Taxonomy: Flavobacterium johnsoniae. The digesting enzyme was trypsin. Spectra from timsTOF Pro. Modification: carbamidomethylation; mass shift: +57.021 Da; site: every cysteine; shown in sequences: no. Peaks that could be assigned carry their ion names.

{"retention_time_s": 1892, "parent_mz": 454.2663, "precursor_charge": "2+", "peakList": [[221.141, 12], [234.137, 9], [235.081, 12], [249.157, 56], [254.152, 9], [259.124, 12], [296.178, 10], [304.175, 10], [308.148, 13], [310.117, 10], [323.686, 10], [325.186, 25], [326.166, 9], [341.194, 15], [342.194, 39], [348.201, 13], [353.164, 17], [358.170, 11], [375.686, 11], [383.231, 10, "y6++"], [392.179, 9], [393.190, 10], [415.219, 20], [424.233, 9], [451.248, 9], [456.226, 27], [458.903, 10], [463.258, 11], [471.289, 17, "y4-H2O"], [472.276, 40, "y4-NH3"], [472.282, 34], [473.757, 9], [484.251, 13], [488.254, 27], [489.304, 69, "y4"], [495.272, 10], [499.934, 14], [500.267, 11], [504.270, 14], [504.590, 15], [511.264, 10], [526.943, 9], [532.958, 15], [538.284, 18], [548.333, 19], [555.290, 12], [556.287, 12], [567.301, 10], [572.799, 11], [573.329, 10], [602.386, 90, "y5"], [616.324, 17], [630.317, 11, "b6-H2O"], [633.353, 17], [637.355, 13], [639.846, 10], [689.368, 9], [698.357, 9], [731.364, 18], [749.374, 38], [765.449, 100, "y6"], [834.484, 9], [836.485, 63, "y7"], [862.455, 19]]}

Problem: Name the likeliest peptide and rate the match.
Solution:
  AAYIQTLK (0.99)